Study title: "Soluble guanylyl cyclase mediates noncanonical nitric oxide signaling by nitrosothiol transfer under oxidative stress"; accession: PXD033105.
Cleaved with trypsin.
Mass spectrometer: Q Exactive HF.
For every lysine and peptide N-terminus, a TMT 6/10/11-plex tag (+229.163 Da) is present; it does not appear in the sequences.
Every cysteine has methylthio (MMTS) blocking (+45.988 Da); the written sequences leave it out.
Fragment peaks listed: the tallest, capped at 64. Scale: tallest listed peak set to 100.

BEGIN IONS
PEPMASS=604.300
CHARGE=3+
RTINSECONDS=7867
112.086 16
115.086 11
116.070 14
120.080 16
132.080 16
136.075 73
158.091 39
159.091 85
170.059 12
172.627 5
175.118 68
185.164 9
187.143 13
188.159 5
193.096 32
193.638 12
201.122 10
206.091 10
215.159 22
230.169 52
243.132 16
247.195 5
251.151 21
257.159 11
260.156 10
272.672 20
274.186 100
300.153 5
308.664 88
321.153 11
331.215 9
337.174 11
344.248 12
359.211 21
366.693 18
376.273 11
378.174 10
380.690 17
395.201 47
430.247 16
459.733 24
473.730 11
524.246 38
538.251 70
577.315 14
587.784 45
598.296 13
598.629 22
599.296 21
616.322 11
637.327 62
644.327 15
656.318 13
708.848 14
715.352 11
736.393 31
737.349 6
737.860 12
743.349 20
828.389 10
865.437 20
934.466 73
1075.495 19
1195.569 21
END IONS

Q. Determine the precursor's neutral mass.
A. 1809.878 Da, from (m/z − 1.00728) × 3.

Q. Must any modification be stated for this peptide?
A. No, nothing to report.

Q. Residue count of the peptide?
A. 13 residues in total.

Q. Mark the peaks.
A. 112.086 imm R-17, 136.075 imm Y, 158.091 y1-17, 159.091 imm W, 175.118 y1, 193.638 b1^2, 230.169 cleaved tag, 243.132 int(IE), 251.151 b2^2, 300.153 b3-17^2, 308.664 b3^2, 321.153 y2-17, 337.174 b4^2, 378.174 y3-17, 380.690 b5^2, 395.201 y3, 473.730 b6^2, 524.246 y4, 538.251 b7^2, 587.784 b8^2, 598.629 precursor-17^3, 599.296 b3-17, 616.322 b3, 637.327 y5, 644.327 b9^2, 656.318 b4-17, 708.848 b10^2, 736.393 y6, 743.349 b5-17, 865.437 y7, 1075.495 b7, 1195.569 y10

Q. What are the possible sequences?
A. RDDGSWEVIEGYR
Estimated confidence: 0.99

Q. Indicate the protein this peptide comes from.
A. Glutamate dehydrogenase 1, mitochondrial (Glud1, P26443, Mus musculus), residues 124 to 136 (other genes whose proteins hold it: 1).

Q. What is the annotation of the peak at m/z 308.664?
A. Ion b3^2 is the peak at m/z 308.664: the first 3 residues (RDD), charge 2+.

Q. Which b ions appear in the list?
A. b1, b2, b3, b4, b5, b6, b7, b8, b9 and b10.

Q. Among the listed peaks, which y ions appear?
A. y1, y3, y4, y5, y6, y7 and y10.